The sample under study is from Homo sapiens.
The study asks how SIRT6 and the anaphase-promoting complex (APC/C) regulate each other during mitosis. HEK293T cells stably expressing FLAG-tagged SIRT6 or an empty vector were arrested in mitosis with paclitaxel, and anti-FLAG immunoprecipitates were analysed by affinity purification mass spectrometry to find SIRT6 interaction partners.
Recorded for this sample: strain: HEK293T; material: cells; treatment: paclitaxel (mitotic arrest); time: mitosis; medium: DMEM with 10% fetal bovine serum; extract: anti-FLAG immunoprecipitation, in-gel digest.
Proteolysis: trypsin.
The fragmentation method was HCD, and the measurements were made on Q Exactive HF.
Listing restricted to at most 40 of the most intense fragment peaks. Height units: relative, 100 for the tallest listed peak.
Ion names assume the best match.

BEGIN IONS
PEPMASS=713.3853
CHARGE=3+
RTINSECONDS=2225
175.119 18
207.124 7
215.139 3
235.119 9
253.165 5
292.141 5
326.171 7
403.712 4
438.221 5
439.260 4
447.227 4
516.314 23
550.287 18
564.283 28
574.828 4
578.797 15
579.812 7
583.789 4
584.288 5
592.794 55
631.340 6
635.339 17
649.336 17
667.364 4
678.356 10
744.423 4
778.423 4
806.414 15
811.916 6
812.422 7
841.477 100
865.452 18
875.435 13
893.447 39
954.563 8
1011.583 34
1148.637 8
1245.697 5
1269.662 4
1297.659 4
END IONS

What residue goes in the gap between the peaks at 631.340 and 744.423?
Difference 113.083, in line with leucine or isoleucine (L/I) (residue mass 113.084).

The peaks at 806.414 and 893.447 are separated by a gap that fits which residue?
Here the gap is 87.033, a match for serine (S) with its residue mass of 87.032.

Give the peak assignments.
175.119 -> y(1), 516.314 -> y(4), 631.340 -> y(5), 744.423 -> y(6), 841.477 -> y(7), 954.563 -> y(8), 1011.583 -> y(9), 1148.637 -> y(10), 574.828 -> y(10)(2+), 1245.697 -> y(11), 812.422 -> y(14)(2+), 678.356 -> b(6), 806.414 -> b(7), 403.712 -> b(7)(2+), 893.447 -> b(8), 447.227 -> b(8)(2+), 564.283 -> b(10)(2+), 592.794 -> b(11)(2+), 1297.659 -> b(12), 649.336 -> b(12)(2+), 811.916 -> b(15)(2+), 253.165 -> b(2)-17, 875.435 -> b(8)-18, 438.221 -> b(8)-18(2+), 583.789 -> b(11)-18(2+), 778.423 -> a(7), 865.452 -> a(8), 1269.662 -> a(12), 207.124 -> PH-28 internal, 235.119 -> PH internal, 292.141 -> PHG internal, 326.171 -> PID internal, 667.364 -> PIDLLD internal

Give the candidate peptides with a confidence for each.
#1 IRGTSYQSPHGIPIDLLDR: near certain, 99%

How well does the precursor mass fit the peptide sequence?
Since the calculated m/z is 713.3833, the error works out to +2.8 ppm.

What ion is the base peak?
m/z 841.477 is assigned as y(7), that is, the last 7 residues (PIDLLDR), charge 1+.